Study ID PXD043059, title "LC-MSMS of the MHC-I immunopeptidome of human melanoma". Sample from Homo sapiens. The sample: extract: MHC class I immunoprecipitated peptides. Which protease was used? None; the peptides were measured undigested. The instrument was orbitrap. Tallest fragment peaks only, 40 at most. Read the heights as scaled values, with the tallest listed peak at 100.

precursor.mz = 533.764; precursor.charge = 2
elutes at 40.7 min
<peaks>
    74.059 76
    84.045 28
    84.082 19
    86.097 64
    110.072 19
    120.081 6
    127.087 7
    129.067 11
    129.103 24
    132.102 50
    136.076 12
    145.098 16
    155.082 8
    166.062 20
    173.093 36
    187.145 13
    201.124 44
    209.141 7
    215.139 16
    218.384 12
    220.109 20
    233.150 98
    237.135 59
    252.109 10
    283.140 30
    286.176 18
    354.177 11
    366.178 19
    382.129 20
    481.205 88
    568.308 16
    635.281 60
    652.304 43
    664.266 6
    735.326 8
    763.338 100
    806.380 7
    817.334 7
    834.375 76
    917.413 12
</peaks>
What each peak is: y1 +L = 132.102; y2 +T = 233.150; b2 +VH = 237.135; b3 +E = 366.178; b4 +D = 481.205; b6 +PG = 635.281; b7 +Q = 763.338; b8 +A = 834.375; y2-H2O = 215.139; y3-H2O = 286.176; y6-H2O = 568.308; b9-H2O = 917.413; a2 = 209.141; a8 = 806.380; internal PG-CO = 127.087; internal AT-CO = 145.098; internal PG = 155.082; internal AT = 173.093; internal PGQ = 283.140; internal PGQA = 354.177; imm(T) = 74.059; imm(E-H2O) = 84.045; imm(L/I) = 86.097; imm(H) = 110.072
ID: VHEDPGQATL (confidence 99%)
Formula: C45H71N13O17; Explained intensity: 77%; Measured neutral mass: 1065.513 Da; Residues the ladder does not order: V1-H2, P5-G6